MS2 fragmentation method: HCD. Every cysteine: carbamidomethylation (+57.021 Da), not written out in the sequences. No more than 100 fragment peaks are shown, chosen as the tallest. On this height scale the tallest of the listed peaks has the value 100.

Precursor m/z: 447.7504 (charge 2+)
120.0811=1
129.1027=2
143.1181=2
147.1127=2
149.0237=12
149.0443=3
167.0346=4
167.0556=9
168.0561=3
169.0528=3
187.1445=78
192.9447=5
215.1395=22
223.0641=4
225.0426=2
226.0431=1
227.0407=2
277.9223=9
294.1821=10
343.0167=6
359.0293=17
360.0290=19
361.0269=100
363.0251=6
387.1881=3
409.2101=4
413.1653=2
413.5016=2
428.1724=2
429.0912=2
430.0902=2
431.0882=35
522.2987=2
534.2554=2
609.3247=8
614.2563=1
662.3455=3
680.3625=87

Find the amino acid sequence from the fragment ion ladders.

At charge 2+, a precursor m/z of 447.7504 gives a neutral mass of 893.486 Da.

Starting from water plus a proton (19.018), the y series reads from the C-terminus:
y1 147.1127: +128.0949 = K
y2 294.1821: +147.0694 = F
y3 409.2101: +115.0280 = D
y4 522.2987: +113.0886 = L/I
y5 609.3247: +87.0260 = S
y6 680.3625: +71.0378 = A
Going from the last y ion to the whole peptide (MH+): 214.13 = tentatively L/I + T, order unknown

These singly charged ions give only part of the sequence: [214.13 Da]ASLDFK. L is written for L/I.

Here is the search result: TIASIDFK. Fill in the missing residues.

214.13: TI, 214.132 by calculation
Total: 893.486 Da calculated, 893.486 Da from the precursor.

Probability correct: 0.99
Fragment ions: Imm-F 120.0811, y1-H2O 129.1027, y1 147.1127, a2 187.1445, b2 215.1395, y2 294.1821, int(ASID) 387.1881, y3 409.2101, y4 522.2987, y5 609.3247, y6-H2O 662.3455, y6 680.3625